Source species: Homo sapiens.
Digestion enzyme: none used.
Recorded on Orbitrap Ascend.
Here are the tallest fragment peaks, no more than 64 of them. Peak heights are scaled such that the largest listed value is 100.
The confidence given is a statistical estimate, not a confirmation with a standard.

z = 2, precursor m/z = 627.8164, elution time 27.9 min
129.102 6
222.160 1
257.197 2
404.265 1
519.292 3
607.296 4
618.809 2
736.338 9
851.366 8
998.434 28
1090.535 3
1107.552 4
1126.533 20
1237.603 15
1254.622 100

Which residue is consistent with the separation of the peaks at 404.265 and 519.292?
Gap: 115.027 | Match: aspartate (D) | Residue mass: 115.027

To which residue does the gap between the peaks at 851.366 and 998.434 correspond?
The gap amounts to 147.068; the matching residue is phenylalanine (F) at residue mass 147.068.

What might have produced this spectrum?
KKFDEGRNNF
Probability correct: 99%

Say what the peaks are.
607.296 (y5), 736.338 (y6), 851.366 (y7), 998.434 (y8), 1126.533 (y9), 257.197 (b2), 404.265 (b3), 519.292 (b4), 618.809 (precursor-H2O²⁺), 1254.622 (precursor)

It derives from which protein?
Protein disulfide-isomerase (P4HB, P07237), residues 207 to 216.

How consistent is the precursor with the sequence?
Theoretical m/z 627.8149; mass error +2.4 ppm.

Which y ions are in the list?
y5, y6, y7, y8 and y9.